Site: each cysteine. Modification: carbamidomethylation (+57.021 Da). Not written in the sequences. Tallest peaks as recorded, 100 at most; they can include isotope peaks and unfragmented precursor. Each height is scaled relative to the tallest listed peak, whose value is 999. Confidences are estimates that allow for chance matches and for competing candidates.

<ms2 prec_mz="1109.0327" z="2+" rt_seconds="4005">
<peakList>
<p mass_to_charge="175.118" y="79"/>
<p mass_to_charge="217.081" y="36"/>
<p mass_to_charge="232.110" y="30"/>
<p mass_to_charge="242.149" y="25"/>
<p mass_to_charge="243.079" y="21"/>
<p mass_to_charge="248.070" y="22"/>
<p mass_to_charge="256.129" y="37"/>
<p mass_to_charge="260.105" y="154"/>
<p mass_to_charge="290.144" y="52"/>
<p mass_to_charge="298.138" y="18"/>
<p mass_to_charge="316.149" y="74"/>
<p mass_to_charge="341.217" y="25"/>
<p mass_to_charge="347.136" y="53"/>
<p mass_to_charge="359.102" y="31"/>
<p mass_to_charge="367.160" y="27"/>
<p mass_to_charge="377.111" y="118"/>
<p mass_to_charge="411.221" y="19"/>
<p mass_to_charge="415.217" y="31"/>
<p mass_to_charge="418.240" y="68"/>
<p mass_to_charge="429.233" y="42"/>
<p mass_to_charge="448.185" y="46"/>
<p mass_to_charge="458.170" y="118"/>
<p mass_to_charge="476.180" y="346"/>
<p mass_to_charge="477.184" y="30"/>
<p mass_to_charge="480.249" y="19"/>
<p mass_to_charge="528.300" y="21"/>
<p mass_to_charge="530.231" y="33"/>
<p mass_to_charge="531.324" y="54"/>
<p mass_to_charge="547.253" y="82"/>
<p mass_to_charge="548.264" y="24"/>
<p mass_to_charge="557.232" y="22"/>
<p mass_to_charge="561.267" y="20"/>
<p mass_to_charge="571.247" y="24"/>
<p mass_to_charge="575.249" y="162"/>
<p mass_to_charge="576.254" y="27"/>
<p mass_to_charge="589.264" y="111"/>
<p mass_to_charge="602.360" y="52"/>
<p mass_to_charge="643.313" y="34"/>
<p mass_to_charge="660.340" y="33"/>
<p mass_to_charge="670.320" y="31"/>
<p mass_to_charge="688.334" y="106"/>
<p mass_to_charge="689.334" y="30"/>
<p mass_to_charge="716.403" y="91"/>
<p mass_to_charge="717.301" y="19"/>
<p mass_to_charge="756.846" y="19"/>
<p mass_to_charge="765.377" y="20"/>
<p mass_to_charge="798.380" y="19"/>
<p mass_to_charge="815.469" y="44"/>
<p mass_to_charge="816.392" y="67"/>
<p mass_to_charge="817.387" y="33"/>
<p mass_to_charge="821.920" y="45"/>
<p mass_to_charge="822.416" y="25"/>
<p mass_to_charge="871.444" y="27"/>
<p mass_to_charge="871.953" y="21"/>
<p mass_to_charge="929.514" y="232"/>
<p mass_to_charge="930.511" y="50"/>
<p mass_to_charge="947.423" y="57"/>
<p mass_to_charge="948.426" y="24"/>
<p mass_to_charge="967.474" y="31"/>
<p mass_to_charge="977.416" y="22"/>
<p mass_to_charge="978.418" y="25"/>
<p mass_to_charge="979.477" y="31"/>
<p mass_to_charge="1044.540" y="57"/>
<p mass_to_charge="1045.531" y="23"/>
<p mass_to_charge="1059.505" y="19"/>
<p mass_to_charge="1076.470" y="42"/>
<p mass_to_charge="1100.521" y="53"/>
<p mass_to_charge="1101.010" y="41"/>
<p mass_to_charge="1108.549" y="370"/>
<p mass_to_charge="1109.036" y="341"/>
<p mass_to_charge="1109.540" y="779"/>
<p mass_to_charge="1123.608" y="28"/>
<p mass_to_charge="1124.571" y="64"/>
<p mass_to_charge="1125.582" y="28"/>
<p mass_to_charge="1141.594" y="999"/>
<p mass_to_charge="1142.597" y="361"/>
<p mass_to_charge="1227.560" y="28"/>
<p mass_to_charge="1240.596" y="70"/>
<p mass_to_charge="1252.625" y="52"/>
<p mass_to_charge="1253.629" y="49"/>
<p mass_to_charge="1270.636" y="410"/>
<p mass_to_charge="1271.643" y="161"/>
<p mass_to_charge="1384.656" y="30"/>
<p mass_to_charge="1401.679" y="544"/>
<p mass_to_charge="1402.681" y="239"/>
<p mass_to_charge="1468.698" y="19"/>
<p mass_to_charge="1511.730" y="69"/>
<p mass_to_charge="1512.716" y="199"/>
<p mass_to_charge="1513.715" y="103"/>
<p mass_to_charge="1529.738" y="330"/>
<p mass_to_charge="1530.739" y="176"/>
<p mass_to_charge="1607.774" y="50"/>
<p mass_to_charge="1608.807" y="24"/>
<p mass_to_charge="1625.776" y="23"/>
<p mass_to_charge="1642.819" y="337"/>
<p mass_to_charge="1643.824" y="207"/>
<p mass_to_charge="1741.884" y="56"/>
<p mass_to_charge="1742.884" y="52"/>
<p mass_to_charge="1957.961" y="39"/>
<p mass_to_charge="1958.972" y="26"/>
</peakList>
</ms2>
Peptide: VCSEVLQMEPDNVNALKDR, confident, 99%
PTMs: only the fixed ones
Theoretical neutral mass: 2216.0566 Da
Precursor error: -2.6 ppm
Intensity explained: 87%
Bonds covered: 18 of 18
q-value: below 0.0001
From protein: DnaJ homolog subfamily C member 3 (DNAJC3, Q13217)
Measured neutral mass: 2216.051 Da
Assignments: 1141.594: y10, 1109.540: prec++ isotope, 1401.679: y12, 1270.636: y11, 1142.597: y10 isotope, 476.180: b4, 1109.036: prec++, 1642.819: y14, 1529.738: y13, 1402.681: y12 isotope, 929.514: y8, 1643.824: y14 isotope, 1512.716: y13-NH3, 1530.739: y13 isotope, 575.249: b5, 1271.643: y11 isotope, 260.105: b2, 377.111: int(CSE), 458.170: b4-H2O, 688.334: b6, 1513.715: y13-NH3 isotope, 716.403: y6, 547.253: a5, 175.118: y1, 316.149: int(SEV), 1511.730: y13-H2O, 418.240: y3, 816.392: b7, 1124.571: y10-NH3, 1044.540: y9, 947.423: b8, 1741.884: y15, 531.324: y4, 1100.521: prec-NH3++, 347.136: b3, 602.360: y5, 290.144: y2, 1742.884: y15 isotope, 1252.625: y11-H2O, 930.511: y8 isotope, 1253.629: y11-H2O isotope, 448.185: a4, 821.920: y14++, 815.469: y7, 429.233: int(SEVL), 1076.470: b9, 1957.961: y17, 217.081: int(SE), 660.340: a6, 670.320: b6-H2O, 979.477: y17++, 359.102: int(CSE-H2O), 689.334: b6 isotope, 477.184: b4 isotope, 232.110: a2, 1384.656: y12-NH3, 1125.582: y10-NH3 isotope, 576.254: b5 isotope, 871.444: y15++, 1958.972: y17 isotope, 822.416: y14++ isotope, 242.149: int(LQ), 341.217: int(VLQ), 948.426: b8 isotope, 1625.776: y14-NH3, 248.070: int(CS), 557.232: b5-H2O, 871.953: y15++ isotope, 765.377: y13++, 798.380: b7-H2O, 1059.505: y18++, 298.138: int(SEV-H2O)

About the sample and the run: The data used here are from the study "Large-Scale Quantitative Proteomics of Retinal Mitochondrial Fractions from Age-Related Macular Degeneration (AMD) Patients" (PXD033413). Species: Homo sapiens. Experimental condition: material: retinal pigment epithelium, organelle-enriched fraction; clinical group: early AMD (Minnesota Grading System stage 2). Digestion of the proteins employed trypsin. The mass spectrometer used for acquisition was Orbitrap Fusion Lumos.